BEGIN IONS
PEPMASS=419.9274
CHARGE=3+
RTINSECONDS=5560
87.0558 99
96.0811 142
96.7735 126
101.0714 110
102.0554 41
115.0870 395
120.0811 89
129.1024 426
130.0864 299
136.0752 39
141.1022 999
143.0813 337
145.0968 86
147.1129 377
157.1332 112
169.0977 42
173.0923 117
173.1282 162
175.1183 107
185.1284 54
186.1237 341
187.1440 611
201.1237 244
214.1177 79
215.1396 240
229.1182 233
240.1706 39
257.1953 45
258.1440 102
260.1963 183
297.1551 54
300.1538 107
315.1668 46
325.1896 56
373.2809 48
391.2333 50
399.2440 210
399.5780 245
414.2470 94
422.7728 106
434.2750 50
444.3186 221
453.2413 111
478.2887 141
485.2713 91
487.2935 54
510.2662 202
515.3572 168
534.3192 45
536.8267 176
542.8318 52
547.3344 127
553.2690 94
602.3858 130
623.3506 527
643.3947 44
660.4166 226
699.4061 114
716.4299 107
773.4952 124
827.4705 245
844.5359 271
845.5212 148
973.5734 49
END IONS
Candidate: (cam)-KVEAIIRPFK [70%]; K(cam)VEAIIRPFK [20%]
Peak labels (top candidate): imm(E) = 102.0554, imm(F) = 120.0811, y1-H2O = 129.1024, y1-NH3 = 130.0864, y1 = 147.1129, b1 = 186.1237, a2 = 257.1953, internal VEA = 300.1538, y3 = 391.2333, precursor-NH3^3 = 414.2470, y7^2 = 422.7728, b7^2 = 434.2750, y8-H2O^2 = 478.2887, b4 = 485.2713, y8^2 = 487.2935, y9^2 = 536.8267, y4 = 547.3344, y5-NH3 = 643.3947, y5 = 660.4166, y6 = 773.4952, y7 = 844.5359, y8 = 973.5734

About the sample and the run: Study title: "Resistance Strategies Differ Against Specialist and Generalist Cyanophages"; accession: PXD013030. Conditions of this sample: organism: Synechococcus; treatment: cyanophage infection. Protein cleavage by trypsin. MS/MS on Q Exactive, fragmentation by HCD.